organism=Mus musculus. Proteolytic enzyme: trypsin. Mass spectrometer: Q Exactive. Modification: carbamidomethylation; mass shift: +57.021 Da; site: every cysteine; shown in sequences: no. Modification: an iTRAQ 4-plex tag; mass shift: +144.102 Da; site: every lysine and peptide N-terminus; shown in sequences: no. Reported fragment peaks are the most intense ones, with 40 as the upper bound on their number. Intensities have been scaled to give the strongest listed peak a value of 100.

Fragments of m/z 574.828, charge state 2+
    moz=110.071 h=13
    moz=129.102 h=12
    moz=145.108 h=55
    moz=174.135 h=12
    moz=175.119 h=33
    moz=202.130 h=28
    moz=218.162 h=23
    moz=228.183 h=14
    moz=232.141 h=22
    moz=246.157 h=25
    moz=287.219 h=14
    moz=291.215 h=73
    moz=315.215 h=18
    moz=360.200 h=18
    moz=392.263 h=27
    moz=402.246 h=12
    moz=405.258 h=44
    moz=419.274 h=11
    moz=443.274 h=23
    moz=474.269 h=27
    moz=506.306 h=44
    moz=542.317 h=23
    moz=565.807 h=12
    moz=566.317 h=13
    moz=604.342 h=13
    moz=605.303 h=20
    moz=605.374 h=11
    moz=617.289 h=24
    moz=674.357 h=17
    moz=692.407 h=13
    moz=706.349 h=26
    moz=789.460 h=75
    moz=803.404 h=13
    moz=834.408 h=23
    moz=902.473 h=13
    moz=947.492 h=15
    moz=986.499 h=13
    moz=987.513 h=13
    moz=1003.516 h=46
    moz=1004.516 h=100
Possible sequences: {"SQPSVSQK": "99%"}
Modified residues: only the fixed ones | Elemental formula: C43[13C]6H85N13[15N]2O16 | Calculated monoisotopic mass: 1147.6441 Da | Explained intensity: 34% | Bonds covered: 7 of 7 | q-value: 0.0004 | From protein: Golgi associated RAB2 interactor family member 5B (Garin5b, L7N480) | Residues: 461-468 | Organism: Mus musculus
Peak annotations: 145.108: tag ion, 232.141: b1, 291.215: y1, 360.200: b2, 402.246: y2-NH3, 419.274: y2, 506.306: y3, 566.317: prec-NH3 2+, 605.374: y4, 692.407: y5, 789.460: y6